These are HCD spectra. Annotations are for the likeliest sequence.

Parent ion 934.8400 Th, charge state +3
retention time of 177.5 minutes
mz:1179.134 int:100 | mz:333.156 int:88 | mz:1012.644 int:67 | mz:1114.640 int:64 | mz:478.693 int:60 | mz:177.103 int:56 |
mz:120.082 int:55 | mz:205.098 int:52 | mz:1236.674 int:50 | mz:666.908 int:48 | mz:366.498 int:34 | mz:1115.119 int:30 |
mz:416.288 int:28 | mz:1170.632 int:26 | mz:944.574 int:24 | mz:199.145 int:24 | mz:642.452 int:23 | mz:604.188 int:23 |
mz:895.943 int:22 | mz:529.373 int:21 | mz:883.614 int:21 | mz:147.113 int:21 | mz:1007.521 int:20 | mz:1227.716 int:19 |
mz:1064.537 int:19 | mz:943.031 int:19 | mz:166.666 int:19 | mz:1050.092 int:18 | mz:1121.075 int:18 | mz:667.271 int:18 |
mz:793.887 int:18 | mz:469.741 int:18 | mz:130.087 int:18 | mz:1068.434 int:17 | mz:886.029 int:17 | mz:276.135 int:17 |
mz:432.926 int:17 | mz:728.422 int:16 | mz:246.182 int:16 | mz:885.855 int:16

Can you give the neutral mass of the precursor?
Computed: 2801.498 Da. Method: (m/z − 1.00728) × 3.

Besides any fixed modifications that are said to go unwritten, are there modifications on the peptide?
No.

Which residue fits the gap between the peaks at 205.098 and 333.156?
Peak-to-peak difference 128.058; matches glutamine (Q), residue mass 128.059.

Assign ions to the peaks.
- 147.113: y1 +K
- 246.182: y2 +V
- 416.288: y4 +AV
- 529.373: y5 +L
- 642.452: y6 +L
- 1012.644: y9 +EQL
- 943.031: y17++
- 1050.092: y19++ +TI
- 1179.134: y21++ +EE
- 205.098: b2 +GF
- 333.156: b3 +Q
- 895.943: b16++
- 130.087: y1-NH3
- 1170.632: y21-NH3++
- 177.103: a2
- 199.145: int VV
- 276.135: int FQ
- 120.082: immonium F

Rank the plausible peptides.
GFQIEETIDRETSGNLEQLLLAVVK, 99%

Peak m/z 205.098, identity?
The ion b2 gives the peak at m/z 205.098; it corresponds to the first 2 residues (GF), charge 1+.